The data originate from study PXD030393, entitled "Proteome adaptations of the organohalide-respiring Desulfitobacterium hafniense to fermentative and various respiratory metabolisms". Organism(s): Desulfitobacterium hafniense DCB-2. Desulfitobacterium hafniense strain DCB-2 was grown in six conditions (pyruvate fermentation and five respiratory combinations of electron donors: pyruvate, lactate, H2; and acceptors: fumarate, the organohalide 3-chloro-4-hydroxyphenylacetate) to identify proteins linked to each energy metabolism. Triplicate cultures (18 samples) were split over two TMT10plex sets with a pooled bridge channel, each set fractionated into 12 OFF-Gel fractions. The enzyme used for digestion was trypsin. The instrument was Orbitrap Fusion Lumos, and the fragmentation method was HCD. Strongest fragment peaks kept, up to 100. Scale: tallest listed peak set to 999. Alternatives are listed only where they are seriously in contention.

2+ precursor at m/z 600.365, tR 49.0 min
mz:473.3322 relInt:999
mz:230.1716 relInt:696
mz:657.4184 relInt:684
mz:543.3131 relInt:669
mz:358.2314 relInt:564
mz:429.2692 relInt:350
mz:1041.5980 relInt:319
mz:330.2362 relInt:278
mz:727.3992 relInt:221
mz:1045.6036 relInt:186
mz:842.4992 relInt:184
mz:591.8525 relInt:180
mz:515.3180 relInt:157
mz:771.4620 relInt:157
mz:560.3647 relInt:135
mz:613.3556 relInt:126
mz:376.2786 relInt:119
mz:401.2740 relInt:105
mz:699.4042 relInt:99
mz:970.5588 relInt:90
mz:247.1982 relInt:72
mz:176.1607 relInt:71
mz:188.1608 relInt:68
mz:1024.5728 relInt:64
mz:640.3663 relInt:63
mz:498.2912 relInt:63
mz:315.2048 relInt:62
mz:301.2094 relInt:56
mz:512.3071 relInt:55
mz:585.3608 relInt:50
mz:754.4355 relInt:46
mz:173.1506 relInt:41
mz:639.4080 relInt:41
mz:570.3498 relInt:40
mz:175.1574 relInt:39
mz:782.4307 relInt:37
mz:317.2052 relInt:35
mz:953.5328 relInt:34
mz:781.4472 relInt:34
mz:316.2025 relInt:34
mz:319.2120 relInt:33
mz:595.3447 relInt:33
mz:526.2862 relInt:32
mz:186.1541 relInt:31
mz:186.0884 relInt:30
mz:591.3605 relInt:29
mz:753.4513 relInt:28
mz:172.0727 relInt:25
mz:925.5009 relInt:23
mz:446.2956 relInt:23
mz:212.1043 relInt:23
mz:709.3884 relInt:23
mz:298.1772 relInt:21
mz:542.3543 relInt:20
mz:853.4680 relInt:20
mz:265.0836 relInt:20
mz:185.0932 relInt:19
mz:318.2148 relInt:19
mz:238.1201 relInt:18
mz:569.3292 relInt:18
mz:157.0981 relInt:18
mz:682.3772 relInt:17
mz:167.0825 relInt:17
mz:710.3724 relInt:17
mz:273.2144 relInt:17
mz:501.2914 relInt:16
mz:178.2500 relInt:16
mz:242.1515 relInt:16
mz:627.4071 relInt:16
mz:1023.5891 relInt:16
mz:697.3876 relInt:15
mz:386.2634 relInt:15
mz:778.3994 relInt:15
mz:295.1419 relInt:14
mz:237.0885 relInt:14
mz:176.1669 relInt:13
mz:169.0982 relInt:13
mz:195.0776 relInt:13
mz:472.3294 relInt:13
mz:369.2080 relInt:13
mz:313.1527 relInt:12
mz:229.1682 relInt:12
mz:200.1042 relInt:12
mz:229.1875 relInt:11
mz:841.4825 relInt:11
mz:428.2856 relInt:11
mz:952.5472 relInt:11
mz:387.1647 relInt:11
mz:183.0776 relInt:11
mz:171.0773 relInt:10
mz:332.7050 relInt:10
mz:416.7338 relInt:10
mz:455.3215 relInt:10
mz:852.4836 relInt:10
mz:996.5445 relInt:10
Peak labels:
y1 376.2786
y2 473.3322
y3 560.3647
y4 657.4184
y5 771.4620
y6 842.4992
b1 358.2314
b2 429.2692
b3 543.3131
b4 640.3663
b5 727.3992
y2-H2O 455.3215
y3-H2O 542.3543
y4-H2O 639.4080
y5-H2O 753.4513
y5-NH3 754.4355
b3-NH3 526.2862
b5-H2O 709.3884
b5-NH3 710.3724
a1 330.2362
a2 401.2740
a3 515.3180
a5 699.4042
p-H2O 2+ 591.3605
p-NH3 2+ 591.8525
internal-PS-CO 157.0981
internal-PS-H2O 167.0825
internal-PS 185.0932
internal-AN 186.0884
internal-NP 212.1043
intact tag 230.1716
Suggested sequence: [TMT6plex]-QANPSPK[TMT6plex]
Conf.: very high
Could also be: nothing close
Mods: a TMT 6/10/11-plex tag on the N-terminus and a TMT 6/10/11-plex tag on K7
Intensity explained: 73%
Bonds covered: 6 of 6
Neutral mass: 1198.715 Da